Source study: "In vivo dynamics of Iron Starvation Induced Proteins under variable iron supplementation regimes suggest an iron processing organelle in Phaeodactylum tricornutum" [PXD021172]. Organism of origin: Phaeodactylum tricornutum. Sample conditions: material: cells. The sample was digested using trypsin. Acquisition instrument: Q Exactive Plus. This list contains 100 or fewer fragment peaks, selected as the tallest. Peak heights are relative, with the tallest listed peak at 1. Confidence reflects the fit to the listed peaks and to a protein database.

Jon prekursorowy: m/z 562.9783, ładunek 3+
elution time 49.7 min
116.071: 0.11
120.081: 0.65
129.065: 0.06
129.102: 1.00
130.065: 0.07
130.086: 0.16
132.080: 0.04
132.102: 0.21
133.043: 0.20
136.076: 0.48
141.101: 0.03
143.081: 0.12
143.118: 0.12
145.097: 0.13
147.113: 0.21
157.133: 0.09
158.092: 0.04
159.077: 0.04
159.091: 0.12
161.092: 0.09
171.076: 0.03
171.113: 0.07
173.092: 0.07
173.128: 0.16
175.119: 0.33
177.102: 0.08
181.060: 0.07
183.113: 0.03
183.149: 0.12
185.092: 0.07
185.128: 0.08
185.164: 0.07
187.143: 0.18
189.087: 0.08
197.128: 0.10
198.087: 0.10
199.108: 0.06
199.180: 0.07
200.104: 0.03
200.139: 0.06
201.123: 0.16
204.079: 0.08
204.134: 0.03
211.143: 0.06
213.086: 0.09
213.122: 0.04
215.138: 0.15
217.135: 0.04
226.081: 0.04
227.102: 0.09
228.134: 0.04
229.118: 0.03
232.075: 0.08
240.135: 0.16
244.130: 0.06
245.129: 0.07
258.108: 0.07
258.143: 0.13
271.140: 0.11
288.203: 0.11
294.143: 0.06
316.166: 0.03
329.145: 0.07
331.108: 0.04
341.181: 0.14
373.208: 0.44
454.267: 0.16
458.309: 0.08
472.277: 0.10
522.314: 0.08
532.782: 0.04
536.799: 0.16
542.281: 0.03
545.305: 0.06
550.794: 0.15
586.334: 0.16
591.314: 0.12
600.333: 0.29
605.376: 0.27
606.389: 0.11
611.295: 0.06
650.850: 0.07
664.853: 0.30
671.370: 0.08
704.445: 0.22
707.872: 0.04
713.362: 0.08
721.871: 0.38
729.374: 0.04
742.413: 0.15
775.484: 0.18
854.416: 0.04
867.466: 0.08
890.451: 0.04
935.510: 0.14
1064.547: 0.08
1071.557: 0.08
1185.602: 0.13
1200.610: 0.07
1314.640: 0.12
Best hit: KEGFSNARPIVENLL
Assignment confidence: 99%
Modified residues: none
Elemental formula: C75H123N21O23
Calculated monoisotopic mass: 1685.9101 Da
Precursor error: +1.8 ppm
Cleavages seen: 7 of 14
Source protein: Uncharacterized protein (PHATRDRAFT_35974, B7G013)
Taxon: Phaeodactylum tricornutum
Measured neutral mass: 1685.913 Da
Fragment assignments:
  120.081 Imm-F
  132.102 y1
  240.135 b2-H2O
  258.143 b2
  542.281 b10-NH3++
  550.794 b10++
  591.314 b11-H2O++
  600.333 b11++
  664.853 b12++
  713.362 b13-NH3++
  721.871 b13++
  890.451 b8